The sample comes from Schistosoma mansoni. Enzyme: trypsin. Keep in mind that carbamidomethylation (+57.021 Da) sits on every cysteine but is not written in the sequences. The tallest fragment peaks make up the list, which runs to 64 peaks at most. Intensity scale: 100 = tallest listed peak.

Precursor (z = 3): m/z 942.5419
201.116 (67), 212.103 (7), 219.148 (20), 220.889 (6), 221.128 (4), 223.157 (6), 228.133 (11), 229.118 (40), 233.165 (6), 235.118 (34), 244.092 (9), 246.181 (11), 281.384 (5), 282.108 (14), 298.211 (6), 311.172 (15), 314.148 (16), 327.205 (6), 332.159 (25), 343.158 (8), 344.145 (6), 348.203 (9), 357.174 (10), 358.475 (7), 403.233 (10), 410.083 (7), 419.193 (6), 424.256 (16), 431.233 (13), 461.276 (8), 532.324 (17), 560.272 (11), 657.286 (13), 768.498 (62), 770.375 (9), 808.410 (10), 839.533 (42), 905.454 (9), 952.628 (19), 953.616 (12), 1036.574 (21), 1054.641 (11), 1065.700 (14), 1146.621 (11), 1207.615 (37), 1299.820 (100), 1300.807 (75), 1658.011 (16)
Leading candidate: DIDPSFVENLIALVPHLLAPVNLVVK
Confidence: good
Next best: none found
Mods: none
Theoretical neutral mass: 2824.6103 Da
Precursor error: -2.3 ppm
Explained intensity: 48%
Protein: Putative atlastin (G4VPP5)
Residues: 266-291
Organism: Schistosoma mansoni
Assigned peaks: 229.118: b2, 246.181: y2, 298.211: int(LIA), 311.172: int(PVN), 314.148: int(PSF-H2O), 327.205: int(VNL), 332.159: int(PSF), 343.158: int(VEN), 344.145: b3, 348.203: int(PHL), 357.174: int(ENL), 424.256: int(PVNL), 532.324: int(PHLLA), 560.272: int(PSFVE), 657.286: b6-H2O, 768.498: y7, 839.533: y8, 1065.700: y10, 1299.820: y12